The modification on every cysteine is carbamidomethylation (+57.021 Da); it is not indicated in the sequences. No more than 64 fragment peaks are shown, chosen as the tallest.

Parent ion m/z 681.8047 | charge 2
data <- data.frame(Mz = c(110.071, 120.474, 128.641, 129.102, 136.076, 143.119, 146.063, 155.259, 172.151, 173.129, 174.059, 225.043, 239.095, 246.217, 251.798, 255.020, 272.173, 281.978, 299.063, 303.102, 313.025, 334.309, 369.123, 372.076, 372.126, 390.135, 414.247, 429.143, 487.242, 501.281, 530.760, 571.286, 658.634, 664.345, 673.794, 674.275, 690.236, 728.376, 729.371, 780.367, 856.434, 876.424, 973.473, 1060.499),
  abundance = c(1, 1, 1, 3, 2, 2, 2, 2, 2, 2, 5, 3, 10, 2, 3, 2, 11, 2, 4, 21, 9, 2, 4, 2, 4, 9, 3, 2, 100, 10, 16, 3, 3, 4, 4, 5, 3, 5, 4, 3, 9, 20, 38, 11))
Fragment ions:
y2 272.173
y4 414.247
y5 501.281
y6 664.345
y8 876.424
y9 973.473
y9^2 487.242
y10 1060.499
y10^2 530.760
b1 174.059
b2 303.102
b3 390.135
b3-H2O 372.126
a1 146.063
Imm-Y 136.076
Top hit: [+42.0106]-MESPPDYSAAPR, 99%
Calculated mass: 1361.5922 Da
Share of listed intensity explained: 72%

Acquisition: Organism(s): Homo sapiens. Note that fragmentation was by HCD.